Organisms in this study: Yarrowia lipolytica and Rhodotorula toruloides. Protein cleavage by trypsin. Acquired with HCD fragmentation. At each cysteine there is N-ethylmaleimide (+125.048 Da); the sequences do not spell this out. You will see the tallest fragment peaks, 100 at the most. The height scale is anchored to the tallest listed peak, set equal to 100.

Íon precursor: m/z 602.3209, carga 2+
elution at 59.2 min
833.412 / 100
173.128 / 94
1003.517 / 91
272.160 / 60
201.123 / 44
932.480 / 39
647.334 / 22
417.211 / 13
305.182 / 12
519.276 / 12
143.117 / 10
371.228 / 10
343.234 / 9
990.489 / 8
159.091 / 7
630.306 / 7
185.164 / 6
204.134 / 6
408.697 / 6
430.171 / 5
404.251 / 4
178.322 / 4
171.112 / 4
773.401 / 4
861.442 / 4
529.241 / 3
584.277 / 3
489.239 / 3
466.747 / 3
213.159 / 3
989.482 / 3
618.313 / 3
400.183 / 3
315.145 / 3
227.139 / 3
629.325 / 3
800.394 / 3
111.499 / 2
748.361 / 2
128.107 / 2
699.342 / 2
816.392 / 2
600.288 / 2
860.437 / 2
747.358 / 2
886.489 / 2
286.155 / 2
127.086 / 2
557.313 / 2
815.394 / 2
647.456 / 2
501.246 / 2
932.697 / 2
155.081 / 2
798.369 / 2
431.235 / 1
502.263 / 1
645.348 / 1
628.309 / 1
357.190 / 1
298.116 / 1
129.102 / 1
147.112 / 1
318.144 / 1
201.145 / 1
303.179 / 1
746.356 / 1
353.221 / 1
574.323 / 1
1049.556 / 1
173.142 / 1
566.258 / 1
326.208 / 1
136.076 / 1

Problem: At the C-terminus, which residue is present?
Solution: Lysine, i.e. K.

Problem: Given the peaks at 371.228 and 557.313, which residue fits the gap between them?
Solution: Subtraction gives 186.085, which matches the residue mass of tryptophan (W) (186.079).

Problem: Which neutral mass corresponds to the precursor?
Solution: The neutral mass is 1202.627 Da, from (m/z − 1.00728) × 2.

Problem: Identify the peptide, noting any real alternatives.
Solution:
1) SIAVWQDVTGK, probability 99%

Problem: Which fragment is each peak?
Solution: y(1)-H2O 129.102, internal AV-CO 143.117, y(1) 147.112, imm(W) 159.091, internal AV 171.112, a(2) 173.128, b(2) 201.123, y(2) 204.134, b(3) 272.160, internal VW 286.155, y(3) 305.182, internal WQ 315.145, a(4) 343.234, b(4)-H2O 353.221, internal AVW 357.190, b(4) 371.228, y(4) 404.251, y(7)-NH3^2+ 408.697, y(7)^2+ 417.211, internal WQD 430.171, y(8)^2+ 466.747, y(9)^2+ 502.263, y(5) 519.276, internal VWQD 529.241, b(5) 557.313, y(6)-H2O 629.325, y(6)-NH3 630.306, y(6) 647.334, b(7) 800.394, y(7)-NH3 816.392, y(7) 833.412, y(8) 932.480, y(9) 1003.517

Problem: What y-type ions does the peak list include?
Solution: y1, y2, y3, y4, y5, y6, y7, y8 and y9.

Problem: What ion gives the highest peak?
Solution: The signal at m/z 833.412 is annotated y(7): the last 7 residues (WQDVTGK), charge 1+.

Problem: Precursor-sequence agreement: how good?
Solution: A theoretical m/z of 602.3220 puts the error at -1.9 ppm.